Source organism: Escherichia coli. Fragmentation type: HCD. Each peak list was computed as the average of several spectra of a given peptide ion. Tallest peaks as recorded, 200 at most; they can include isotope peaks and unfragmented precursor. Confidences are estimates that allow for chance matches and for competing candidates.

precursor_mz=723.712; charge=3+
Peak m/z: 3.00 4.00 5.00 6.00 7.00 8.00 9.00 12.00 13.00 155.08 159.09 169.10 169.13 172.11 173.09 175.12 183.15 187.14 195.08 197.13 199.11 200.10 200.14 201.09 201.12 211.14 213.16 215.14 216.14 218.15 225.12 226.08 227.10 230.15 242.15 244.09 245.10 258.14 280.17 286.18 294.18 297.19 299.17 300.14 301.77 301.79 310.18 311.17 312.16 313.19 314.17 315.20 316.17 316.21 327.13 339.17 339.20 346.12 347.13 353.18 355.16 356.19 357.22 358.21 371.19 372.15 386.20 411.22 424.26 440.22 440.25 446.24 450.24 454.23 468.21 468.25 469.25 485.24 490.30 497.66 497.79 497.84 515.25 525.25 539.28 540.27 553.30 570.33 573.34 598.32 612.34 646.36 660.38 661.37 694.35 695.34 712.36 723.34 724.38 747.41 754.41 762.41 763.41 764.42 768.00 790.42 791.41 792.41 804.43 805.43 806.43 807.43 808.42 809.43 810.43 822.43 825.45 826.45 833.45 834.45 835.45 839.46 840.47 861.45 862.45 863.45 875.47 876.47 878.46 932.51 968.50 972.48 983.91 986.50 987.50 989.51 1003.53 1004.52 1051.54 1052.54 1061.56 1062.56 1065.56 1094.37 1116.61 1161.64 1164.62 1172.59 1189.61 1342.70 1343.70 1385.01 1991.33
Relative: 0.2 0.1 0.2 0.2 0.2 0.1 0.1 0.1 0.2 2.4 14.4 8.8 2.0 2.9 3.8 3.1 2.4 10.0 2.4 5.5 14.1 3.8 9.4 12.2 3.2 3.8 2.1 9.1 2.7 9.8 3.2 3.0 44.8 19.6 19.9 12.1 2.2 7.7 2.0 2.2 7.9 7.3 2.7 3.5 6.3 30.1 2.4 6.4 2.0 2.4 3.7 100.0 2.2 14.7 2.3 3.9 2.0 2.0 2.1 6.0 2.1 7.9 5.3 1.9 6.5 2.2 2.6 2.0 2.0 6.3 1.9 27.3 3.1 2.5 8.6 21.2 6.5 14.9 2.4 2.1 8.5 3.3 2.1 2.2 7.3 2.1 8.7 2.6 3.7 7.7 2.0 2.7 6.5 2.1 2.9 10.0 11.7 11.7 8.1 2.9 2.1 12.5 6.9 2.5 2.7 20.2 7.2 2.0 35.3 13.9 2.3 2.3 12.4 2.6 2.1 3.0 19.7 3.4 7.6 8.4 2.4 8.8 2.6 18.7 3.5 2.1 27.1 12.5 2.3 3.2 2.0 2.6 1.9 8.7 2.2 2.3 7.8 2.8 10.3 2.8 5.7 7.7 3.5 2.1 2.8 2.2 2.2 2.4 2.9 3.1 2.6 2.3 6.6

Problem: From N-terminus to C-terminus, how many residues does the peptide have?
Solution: The peptide has 21 residues.

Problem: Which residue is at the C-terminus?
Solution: K = lysine.

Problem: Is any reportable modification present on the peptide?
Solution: Yes. To be listed: oxidation on Q12.

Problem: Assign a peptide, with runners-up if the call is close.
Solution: AGLNEINLPELQ(ox)AGSSIMPAK 0.99

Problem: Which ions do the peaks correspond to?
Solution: 218.15 y2 | 315.20 y3 | 446.24 y4 | 280.17 y5(2+) | 646.36 y6 | 790.42 y8 | 861.45 y9 | 242.15 b3 | 356.19 b4 | 485.24 b5 | 598.32 b6 | 712.36 b7 | 825.45 b8 | 1051.54 b10 | 1164.62 b11 | 200.14 y2-H2O | 201.12 y2-NH3 | 297.19 y3-H2O | 339.17 b4-NH3 | 468.21 b5-NH3 | 694.35 b7-H2O | 695.34 b7-NH3 | 808.42 b8-NH3 | 570.33 a6 | 300.14 internal-MPA | 386.20 internal-LQ(ox)AG | 454.23 internal-NLPE | 316.21 y3+i | 791.41 y8+i | 792.41 y8+2i | 809.43 b8-NH3+i | 810.43 b8-NH3+2i | 826.45 b8+i | 862.45 y9+i | 863.45 y9+2i | 1052.54 b10+i

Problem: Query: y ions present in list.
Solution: y2, y3, y4, y5, y6, y8 and y9.

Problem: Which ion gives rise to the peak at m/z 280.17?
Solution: The identity of the m/z 280.17 peak is y5(2+): the last 5 residues (IMPAK), charge 2+.

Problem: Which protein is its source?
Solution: Aspartate ammonia-lyase (aspA, P0AC38), residues 307 to 327.

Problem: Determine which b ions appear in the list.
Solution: b3, b4, b5, b6, b7, b8, b10 and b11.